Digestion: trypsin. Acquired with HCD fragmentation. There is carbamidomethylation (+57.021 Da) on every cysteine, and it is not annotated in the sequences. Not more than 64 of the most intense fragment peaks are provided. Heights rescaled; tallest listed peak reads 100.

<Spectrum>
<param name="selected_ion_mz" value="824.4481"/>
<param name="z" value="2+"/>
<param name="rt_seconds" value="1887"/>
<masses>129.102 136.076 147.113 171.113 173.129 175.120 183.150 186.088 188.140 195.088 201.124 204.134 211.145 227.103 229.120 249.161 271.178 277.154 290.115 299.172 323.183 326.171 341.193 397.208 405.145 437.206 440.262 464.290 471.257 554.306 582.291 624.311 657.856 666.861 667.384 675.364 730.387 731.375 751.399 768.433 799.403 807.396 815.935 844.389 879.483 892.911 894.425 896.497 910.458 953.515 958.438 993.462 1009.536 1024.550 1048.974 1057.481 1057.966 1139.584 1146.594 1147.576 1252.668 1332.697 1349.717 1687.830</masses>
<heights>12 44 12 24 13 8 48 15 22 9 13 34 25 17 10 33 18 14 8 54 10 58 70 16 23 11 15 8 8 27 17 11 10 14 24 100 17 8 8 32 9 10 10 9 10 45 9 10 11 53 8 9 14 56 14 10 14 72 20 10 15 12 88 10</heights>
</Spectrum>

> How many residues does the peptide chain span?
16 residues long.

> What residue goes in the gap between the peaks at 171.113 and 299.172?
The two peaks differ by 128.059; this matches glutamine (Q), residue mass 128.059.

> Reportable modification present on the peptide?
No, nothing to report.

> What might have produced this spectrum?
{"LGQPLDAGQTLNVHGK": "99%"}

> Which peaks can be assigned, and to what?
147.113 is y1, 204.134 is y2, 341.193 is y3, 440.262 is y4, 554.306 is y5, 667.384 is y6, 768.433 is y7, 896.497 is y8, 953.515 is y9, 1024.550 is y10, 1139.584 is y11, 1252.668 is y12, 1349.717 is y13, 675.364 is y13++, 171.113 is b2, 299.172 is b3, 751.399 is b15++, 129.102 is y1-H2O, 323.183 is y3-H2O, 1332.697 is y13-NH3, 730.387 is y14-H2O++, 271.178 is a3, 815.935 is precursor-NH3++, 183.150 is internal PL-CO, 186.088 is internal GQ, 195.088 is internal HG, 201.124 is internal LD-CO, 211.145 is internal PL, 229.120 is internal LD, 326.171 is internal PLD, 397.208 is internal PLDA, 582.291 is internal PLDAGQ

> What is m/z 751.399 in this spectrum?
At m/z 751.399: b15++, corresponding to the first 15 residues (LGQPLDAGQTLNVHG), charge 2+.

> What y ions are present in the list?
y1, y2, y3, y4, y5, y6, y7, y8, y9, y10, y11, y12 and y13.